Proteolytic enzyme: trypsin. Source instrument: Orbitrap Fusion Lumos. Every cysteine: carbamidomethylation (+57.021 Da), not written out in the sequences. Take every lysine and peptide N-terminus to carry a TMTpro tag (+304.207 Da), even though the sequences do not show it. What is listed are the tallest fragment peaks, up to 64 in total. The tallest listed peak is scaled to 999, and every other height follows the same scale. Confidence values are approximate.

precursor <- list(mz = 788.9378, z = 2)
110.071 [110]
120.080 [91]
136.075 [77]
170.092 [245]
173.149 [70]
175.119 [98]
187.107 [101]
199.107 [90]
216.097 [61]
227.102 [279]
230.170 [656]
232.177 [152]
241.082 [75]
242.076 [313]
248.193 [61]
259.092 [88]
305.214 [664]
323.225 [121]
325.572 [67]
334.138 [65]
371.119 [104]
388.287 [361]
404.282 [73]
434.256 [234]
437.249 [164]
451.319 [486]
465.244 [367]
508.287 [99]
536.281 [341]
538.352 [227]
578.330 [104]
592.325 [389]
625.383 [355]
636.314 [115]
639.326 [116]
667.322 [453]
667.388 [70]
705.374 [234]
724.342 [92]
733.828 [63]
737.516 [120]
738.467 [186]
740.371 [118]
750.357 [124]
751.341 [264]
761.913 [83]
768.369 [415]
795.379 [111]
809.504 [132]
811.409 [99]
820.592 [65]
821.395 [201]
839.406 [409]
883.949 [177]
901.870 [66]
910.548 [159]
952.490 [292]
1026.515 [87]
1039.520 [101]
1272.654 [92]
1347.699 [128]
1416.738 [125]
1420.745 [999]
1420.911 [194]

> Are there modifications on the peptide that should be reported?
None.

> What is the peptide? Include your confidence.
1) CAMTALSSK: 99%

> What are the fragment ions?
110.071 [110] ?
120.080 [91] ?
136.075 [77] ?
170.092 [245] ?
173.149 [70] ?
175.119 [98] ?
187.107 [101] ?
199.107 [90] ?
216.097 [61] ?
227.102 [279] ?
230.170 [656] ?
232.177 [152] ?
241.082 [75] ?
242.076 [313] ?
248.193 [61] ?
259.092 [88] ?
305.214 [664] intact tag
323.225 [121] ?
325.572 [67] ?
334.138 [65] ?
371.119 [104] ?
388.287 [361] ?
404.282 [73] ?
434.256 [234] ?
437.249 [164] a1
451.319 [486] y1
465.244 [367] b1
508.287 [99] a2
536.281 [341] b2
538.352 [227] y2
578.330 [104] ?
592.325 [389] ?
625.383 [355] y3
636.314 [115] ?
639.326 [116] a3
667.322 [453] b3
667.388 [70] ?
705.374 [234] ?
724.342 [92] ?
733.828 [63] ?
737.516 [120] ?
738.467 [186] y4
740.371 [118] a4
750.357 [124] b4-H2O
751.341 [264] ?
761.913 [83] ?
768.369 [415] b4
795.379 [111] ?
809.504 [132] y5
811.409 [99] a5
820.592 [65] ?
821.395 [201] b5-H2O
839.406 [409] b5
883.949 [177] ?
901.870 [66] ?
910.548 [159] y6
952.490 [292] b6
1026.515 [87] ?
1039.520 [101] b7
1272.654 [92] ?
1347.699 [128] ?
1416.738 [125] ?
1420.745 [999] ?
1420.911 [194] ?

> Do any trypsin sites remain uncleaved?
None.